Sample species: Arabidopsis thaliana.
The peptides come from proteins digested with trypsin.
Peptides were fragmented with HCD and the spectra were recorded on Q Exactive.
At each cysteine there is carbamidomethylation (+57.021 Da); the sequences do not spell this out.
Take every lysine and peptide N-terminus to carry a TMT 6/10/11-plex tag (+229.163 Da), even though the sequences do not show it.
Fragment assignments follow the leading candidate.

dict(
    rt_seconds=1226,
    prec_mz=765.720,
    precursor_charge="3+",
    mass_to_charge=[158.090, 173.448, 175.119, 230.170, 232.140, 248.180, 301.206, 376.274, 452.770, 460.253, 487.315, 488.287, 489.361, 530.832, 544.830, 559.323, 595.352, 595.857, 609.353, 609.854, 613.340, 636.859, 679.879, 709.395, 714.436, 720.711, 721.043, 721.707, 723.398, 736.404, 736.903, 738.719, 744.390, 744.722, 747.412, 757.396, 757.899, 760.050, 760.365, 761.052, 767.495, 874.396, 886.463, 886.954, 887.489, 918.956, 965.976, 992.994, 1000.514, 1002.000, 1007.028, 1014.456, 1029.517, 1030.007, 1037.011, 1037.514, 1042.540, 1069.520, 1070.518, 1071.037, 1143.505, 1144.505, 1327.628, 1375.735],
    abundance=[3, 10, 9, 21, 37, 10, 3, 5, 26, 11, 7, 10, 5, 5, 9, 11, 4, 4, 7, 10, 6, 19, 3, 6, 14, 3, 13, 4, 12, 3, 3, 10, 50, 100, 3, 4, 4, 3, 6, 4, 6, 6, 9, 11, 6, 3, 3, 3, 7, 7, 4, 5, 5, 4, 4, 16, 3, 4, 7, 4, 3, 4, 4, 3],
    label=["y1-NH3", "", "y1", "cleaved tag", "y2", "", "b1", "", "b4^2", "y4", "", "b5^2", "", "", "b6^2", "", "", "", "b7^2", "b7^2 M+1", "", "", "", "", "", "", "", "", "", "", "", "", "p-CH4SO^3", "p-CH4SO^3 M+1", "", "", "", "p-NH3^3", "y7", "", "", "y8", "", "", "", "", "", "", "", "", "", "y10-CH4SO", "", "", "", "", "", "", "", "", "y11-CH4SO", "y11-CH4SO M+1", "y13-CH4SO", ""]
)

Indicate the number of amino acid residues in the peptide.
The peptide is 17 residues long.

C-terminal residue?
Arginine, symbol R.

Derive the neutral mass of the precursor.
2294.138 Da, calculated as (m/z − 1.00728) × 3.

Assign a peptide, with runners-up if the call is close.
AMKDAIEGM[Oxidation]NGQDLDGR
Confidence in the match: firm

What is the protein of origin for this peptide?
Glycine-rich RNA-binding protein 7 (RBG7, Q03250), residues 61 to 77; the same sequence is also encoded elsewhere (other genes: 4).

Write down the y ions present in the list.
y1, y2, y4, y7 and y8.

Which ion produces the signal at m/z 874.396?
The m/z 874.396 peak is y8, meaning the last 8 residues (NGQDLDGR), charge 1+.

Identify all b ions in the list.
b1, b4, b5, b6 and b7.